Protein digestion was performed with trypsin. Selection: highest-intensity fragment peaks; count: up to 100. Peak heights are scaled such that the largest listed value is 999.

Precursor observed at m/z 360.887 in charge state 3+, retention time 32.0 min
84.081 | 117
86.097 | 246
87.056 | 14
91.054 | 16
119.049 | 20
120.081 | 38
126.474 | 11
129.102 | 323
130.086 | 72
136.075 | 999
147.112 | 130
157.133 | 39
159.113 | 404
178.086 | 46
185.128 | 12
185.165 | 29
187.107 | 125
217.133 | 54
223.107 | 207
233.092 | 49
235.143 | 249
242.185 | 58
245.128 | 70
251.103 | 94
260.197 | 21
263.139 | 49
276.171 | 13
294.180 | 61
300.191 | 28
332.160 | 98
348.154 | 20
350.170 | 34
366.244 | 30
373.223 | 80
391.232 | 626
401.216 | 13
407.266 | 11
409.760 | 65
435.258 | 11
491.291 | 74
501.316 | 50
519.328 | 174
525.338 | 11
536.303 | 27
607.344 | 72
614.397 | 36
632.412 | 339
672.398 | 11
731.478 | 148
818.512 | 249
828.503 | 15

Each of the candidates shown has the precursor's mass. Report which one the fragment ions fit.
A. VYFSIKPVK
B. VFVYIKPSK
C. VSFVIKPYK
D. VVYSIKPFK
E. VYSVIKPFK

The answer is E.

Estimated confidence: 99%
Marked peaks: y1 at 147.112, y2 at 294.180, y3 at 391.232, y4 at 519.328, y5 at 632.412, y6 at 731.478, y6++ at 366.244, y7 at 818.512, y7++ at 409.760, y8++ at 491.291, b2 at 263.139, b3 at 350.170, y1-H2O at 129.102, y1-NH3 at 130.086, y2-H2O at 276.171, y3-H2O at 373.223, y4-H2O at 501.316, b2-H2O at 245.128, b3-H2O at 332.160, a2 at 235.143, SV-CO internal at 159.113, SV internal at 187.107, YS-CO internal at 223.107, YS-H2O internal at 233.092, IK internal at 242.185, YS internal at 251.103, SVI internal at 300.191, Imm-K-NH3 at 84.081, Imm-L/I at 86.097, Imm-F at 120.081, Imm-Y at 136.075